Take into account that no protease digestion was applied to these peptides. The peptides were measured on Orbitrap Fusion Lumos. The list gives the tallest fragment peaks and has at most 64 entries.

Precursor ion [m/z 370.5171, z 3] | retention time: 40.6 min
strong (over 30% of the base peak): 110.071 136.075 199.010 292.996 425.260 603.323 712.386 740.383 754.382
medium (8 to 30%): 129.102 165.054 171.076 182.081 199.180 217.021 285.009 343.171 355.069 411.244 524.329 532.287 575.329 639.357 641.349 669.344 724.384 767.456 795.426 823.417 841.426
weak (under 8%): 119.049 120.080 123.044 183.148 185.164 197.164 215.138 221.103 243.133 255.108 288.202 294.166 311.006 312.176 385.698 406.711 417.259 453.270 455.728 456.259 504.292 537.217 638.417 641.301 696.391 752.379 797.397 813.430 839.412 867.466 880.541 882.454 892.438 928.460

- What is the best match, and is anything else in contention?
  ADRLFHTSY
Reliability: almost certain
Alternatives: none found

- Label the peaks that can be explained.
    182.081 y1
  343.171 b3
  456.259 b4
  603.323 b5
  740.383 b6
  841.426 b7
  928.460 b8
  823.417 b7-H2O
  455.728 b8-H2O 2+
  575.329 a5
  712.386 a6
  813.430 a7
  417.259 int. RLF
  532.287 int. DRLF
  110.071 Imm-H
  120.080 Imm-F
  136.075 Imm-Y
Likely interfering peptide: KLIDDVHRL [z=3] - y2 288.202, y3 425.260, y4 524.329, y5 639.357, y6 754.382, y7 867.466